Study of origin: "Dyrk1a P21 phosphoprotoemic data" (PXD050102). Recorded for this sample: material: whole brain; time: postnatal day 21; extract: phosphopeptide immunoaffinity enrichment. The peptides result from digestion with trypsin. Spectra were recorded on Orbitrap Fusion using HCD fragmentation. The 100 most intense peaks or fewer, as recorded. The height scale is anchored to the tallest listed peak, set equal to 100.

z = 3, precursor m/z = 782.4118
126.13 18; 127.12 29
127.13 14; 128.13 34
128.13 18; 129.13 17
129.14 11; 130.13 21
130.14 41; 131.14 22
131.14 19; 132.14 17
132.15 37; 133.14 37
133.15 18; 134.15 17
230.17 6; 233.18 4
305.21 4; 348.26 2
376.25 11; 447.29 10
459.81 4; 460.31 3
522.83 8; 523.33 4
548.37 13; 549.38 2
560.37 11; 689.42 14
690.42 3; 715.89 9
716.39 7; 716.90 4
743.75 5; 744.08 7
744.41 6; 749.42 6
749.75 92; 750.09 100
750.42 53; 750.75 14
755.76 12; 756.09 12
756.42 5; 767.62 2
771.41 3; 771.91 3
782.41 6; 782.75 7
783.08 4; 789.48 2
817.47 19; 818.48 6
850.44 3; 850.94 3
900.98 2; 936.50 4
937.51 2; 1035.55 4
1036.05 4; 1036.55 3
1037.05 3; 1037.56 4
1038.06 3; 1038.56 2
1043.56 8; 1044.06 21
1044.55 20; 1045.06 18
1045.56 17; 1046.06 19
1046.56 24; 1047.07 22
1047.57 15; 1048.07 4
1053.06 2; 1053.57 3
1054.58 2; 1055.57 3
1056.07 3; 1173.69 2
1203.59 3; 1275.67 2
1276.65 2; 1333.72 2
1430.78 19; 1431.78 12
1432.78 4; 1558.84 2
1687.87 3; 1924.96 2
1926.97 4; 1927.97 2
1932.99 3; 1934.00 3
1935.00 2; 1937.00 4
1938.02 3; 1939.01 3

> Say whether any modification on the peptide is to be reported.
Yes: a TMTpro tag on the N-terminus, carbamidomethylation on C7, phosphorylation on S10 and a TMTpro tag on K15.

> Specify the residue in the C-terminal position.
K (lysine).

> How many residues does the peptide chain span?
Its length is 15 residues.

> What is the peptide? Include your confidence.
(tmtpro)-AALEQPC(cam)EGS(ph)LTRPK(tmtpro)
Conf.: very high, 99%
Other contenders: -

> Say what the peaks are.
mz,ion
548.37,y2
459.81,y5^2+
376.25,b1
447.29,b2
560.37,b3
689.42,b4
817.47,b5
1203.59,b8
522.83,y7-98^2+
1173.69,y8-98
1333.72,y9-98
1430.78,y10-98
715.89,y10-98^2+
1558.84,y11-98
1687.87,y12-98
900.98,y13-98^2+
936.50,y14-98^2+
850.44,b13-98^2+
348.26,a1
789.48,a5
749.75,precursor-98^3+
782.41,precursor^3+
305.21,intact tag
126.13,reporter ion
127.12,reporter ion
127.13,reporter ion
128.13,reporter ion
128.13,reporter ion
129.13,reporter ion
129.14,reporter ion
130.13,reporter ion
130.14,reporter ion
131.14,reporter ion
131.14,reporter ion
132.14,reporter ion
132.15,reporter ion
133.14,reporter ion
133.15,reporter ion
134.15,reporter ion
460.31,y5^2+ M+1
523.33,y7-98^2+ M+1
549.38,y2 M+1
690.42,b4 M+1
716.39,y10-98^2+ M+1
716.90,y10-98^2+ M+2
750.09,precursor-98^3+ M+1
750.42,precursor-98^3+ M+2
750.75,precursor-98^3+ M+3
782.75,precursor^3+ M+1
783.08,precursor^3+ M+2
818.48,b5 M+1
850.94,b13-98^2+ M+1
1431.78,y10-98 M+1
1432.78,y10-98 M+2

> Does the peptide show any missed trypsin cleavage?
No.

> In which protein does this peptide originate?
Complexin-2 (Cplx2, P84086), residues 84 to 98.

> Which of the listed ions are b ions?
b1, b2, b3, b4, b5 and b8.